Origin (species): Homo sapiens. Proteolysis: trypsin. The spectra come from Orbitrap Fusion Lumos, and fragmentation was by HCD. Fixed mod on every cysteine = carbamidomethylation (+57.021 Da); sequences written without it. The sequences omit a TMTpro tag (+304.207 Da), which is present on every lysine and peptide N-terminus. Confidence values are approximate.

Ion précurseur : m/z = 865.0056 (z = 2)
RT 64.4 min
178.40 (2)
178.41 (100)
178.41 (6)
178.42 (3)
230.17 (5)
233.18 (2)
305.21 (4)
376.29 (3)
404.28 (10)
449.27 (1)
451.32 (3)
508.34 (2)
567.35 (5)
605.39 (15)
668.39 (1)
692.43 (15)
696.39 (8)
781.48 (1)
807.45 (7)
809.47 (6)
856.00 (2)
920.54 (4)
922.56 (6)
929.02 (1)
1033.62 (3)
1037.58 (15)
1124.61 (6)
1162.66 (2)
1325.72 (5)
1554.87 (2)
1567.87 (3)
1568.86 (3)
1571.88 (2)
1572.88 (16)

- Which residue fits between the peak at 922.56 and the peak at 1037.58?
  gap=115.02; residue=aspartate (D); residue mass=115.03

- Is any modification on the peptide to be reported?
  No, there is none to report.

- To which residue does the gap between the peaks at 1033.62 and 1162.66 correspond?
  The gap comes to 129.04. The residue that fits is glutamate (E), residue mass 129.04.

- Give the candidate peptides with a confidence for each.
  VYELLDSPGK (confidence 0.99)

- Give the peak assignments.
  305.21: tag ion, 376.29: a1, 404.28: b1, 451.32: y1, 508.34: y2, 567.35: b2, 605.39: y3, 668.39: a3, 692.43: y4, 696.39: b3, 781.48: a4, 807.45: y5, 809.47: b4, 856.00: prec-H2O++, 920.54: y6, 922.56: b5, 1033.62: y7, 1037.58: b6, 1124.61: b7, 1162.66: y8, 1325.72: y9

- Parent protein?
  Bifunctional phosphoribosylaminoimidazole carboxylase/phosphoribosylaminoimidazole succinocarboxamide synthetase (PAICS, P22234), residues 21 to 30.

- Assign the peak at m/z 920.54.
  m/z 920.54 is due to y6, that is, the last 6 residues (LDSPGK), charge 1+.

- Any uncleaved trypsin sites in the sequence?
  Missed sites: 0.

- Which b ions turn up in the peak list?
  b1, b2, b3, b4, b5, b6 and b7.